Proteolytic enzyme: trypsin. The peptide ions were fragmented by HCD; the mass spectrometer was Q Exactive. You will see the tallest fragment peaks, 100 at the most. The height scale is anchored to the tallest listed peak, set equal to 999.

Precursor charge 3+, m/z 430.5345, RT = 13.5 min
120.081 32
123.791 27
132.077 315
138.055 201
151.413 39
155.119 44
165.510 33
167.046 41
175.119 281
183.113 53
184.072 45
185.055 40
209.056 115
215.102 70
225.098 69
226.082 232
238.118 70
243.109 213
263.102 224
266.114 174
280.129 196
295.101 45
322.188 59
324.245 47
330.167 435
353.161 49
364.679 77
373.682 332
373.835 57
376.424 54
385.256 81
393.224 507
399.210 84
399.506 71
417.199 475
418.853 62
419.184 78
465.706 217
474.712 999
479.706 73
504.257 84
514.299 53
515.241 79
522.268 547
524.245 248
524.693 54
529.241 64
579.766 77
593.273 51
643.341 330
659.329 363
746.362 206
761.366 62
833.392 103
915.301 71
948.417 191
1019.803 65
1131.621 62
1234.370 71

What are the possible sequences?
NQVDSSHEAFR
How sure: 0.99

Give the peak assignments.
Imm-F 120.081
y1 175.119
int(VD) 215.102
b2-H2O 225.098
b2-NH3 226.082
b2 243.109
y2 322.188
y5^2 330.167
y6-H2O^2 364.679
y6^2 373.682
y3 393.224
y7^2 417.199
y8-H2O^2 465.706
y8^2 474.712
y4-H2O 504.257
y9-H2O^2 515.241
y4 522.268
y9^2 524.245
y10-NH3^2 579.766
y5 659.329
y6 746.362
y7 833.392
y8 948.417

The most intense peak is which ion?
m/z 474.712 represents y8^2, namely the last 8 residues (DSSHEAFR), charge 2+.